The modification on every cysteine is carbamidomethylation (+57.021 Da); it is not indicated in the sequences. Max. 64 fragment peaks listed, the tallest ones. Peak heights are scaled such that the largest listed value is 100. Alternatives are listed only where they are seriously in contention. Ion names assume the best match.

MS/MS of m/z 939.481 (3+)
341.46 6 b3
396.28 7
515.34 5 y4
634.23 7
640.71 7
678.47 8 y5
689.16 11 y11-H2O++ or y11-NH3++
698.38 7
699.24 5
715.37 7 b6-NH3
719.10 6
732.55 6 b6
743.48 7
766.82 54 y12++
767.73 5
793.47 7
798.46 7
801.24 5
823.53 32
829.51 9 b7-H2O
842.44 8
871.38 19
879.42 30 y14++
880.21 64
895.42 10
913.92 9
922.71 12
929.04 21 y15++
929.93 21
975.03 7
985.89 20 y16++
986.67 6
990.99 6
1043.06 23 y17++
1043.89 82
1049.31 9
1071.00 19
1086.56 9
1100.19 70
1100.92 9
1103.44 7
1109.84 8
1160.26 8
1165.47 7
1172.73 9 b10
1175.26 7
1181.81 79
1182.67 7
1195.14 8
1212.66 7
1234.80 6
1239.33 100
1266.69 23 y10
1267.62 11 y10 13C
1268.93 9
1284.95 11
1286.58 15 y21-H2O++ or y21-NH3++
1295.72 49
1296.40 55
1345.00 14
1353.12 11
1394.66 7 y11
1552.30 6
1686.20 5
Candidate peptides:
* LNLDYLDLVLIHQPYNDVYGSWR(+10.01) (0.50)
* LNLDYIDLVLIHQPYNDVYGSWR(+10.01) (0.50)
I/L variants: identical fragment masses.
Measured neutral mass: 2815.421 Da

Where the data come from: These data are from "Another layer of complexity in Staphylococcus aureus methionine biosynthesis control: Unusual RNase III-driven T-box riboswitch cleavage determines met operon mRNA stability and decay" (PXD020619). Source species: Staphylococcus aureus subsp. aureus str. Newman. Recorded for this sample: strain: Newman; material: cells; medium: chemically defined medium without methionine; treatment: methionine addition after methionine deprivation; dose: 10 mM methionine. Digestion protease: trypsin. Fragments were measured at unit resolution, so match them within 0.5 m/z.